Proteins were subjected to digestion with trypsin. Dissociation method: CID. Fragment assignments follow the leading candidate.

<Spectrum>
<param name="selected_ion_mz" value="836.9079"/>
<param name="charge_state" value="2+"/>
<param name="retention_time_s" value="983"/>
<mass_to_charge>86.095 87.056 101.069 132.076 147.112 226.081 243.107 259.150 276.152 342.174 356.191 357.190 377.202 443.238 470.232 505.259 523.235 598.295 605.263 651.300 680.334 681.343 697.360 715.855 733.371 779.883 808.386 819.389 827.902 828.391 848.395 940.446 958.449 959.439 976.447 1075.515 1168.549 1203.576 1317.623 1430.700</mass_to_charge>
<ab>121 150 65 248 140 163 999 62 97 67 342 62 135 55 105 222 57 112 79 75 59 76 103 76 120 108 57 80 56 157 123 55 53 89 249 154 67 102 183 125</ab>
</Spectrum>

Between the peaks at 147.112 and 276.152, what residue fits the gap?
The interval measures 129.040 and matches glutamate (E), residue mass 129.043.

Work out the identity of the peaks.
y1 +K 147.112
y2 +E 276.152
y3 +T 377.202
y5 +GA 505.259
y7 +DL 733.371
y8 +D 848.395
y9 +Q 976.447
y10 +V 1075.515
y11 +Q 1203.576
y12 +N 1317.623
y13 +L 1430.700
y13++ 715.855
y14++ +Q 779.883
b2 +NQ 243.107
b3 +L 356.191
b4 +N 470.232
b5 +Q 598.295
b6 +V 697.360
b8 +QD 940.446
b10 +DL 1168.549
y9-H2O 958.449
y9-NH3 959.439
b2-NH3 226.081
b6-NH3 680.334
b7-NH3 808.386
a1 87.056
prec-H2O++ 827.902
prec-NH3++ 828.391
int NQV 342.174
imm. L/I 86.095
imm. Q 101.069

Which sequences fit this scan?
- NQLNQVQDDLGATEK	secure